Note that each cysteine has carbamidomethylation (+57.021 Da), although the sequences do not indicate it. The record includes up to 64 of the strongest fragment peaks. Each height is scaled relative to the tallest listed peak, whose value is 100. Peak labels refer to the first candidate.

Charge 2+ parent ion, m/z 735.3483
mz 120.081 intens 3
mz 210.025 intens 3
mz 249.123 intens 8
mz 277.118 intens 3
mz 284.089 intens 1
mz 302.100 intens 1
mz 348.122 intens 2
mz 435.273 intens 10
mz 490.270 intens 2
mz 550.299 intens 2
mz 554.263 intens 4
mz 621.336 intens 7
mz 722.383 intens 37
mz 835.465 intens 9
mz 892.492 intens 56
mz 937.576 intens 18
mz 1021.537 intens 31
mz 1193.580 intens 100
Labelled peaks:
1193.58 y11
892.49 y8
722.38 y6
1021.54 y9
435.27 y3
835.47 y7
249.12 a2
621.34 y5
277.12 b2
120.08 imm(F)
550.30 y4
302.10 int EGD
284.09 int EGD-H2O
Best match: FEGDEGLTADFLR [0.99]
Mods: none
Error: -0.9 ppm
Bonds covered: 8 of 12

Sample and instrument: Origin (species): Homo sapiens. Conditions of this sample: clinical group: ovarian cancer metastasis; extract: ECM enrichment, urea solubilization, trypsin digest. Digestion enzyme: trypsin. Which instrument? Q Exactive.